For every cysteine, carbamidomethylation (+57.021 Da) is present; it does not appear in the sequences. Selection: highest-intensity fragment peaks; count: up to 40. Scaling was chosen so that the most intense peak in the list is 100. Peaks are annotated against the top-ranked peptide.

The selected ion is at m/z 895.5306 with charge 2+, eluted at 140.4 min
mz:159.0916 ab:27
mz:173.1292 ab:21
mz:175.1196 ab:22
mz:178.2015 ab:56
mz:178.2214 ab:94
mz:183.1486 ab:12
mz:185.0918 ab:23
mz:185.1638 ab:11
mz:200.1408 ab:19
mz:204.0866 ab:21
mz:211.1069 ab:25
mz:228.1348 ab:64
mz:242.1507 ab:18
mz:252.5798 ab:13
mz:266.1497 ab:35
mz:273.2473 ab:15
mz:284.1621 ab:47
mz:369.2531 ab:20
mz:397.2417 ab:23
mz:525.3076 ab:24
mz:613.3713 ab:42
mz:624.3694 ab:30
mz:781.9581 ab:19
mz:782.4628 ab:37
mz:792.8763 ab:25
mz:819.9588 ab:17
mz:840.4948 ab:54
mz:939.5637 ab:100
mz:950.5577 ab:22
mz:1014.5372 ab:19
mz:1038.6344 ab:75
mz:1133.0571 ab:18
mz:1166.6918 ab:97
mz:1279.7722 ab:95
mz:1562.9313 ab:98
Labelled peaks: 175.12: y1 | 185.09: internal PS | 200.14: a2 | 211.11: b2-NH3 | 228.13: b2 | 242.15: internal LQ | 266.15: internal PSV-H2O | 284.16: internal PSV | 525.31: internal PSVLQ | 613.37: y5 | 624.37: b6 | 840.49: y7 | 939.56: y8 | 950.56: b9 | 1038.63: y9 | 1166.69: y10 | 1279.77: y11 | 1562.93: y14
Rank 1: VQPSVLQVVNLPIVER
Reliability: 50%
Lower-ranked matches: VQPSVLQVVNLPLVER, 50%

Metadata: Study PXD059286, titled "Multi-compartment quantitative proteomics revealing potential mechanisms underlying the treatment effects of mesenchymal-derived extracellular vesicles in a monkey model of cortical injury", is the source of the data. The sample analysed here came from Macaca mulatta. Sample conditions: material: depleted plasma; health: cortical injury of primary motor cortex; time: 14 days after injury (before second infusion). Digested with trypsin. Instrument = Orbitrap Fusion Lumos; fragmentation = HCD.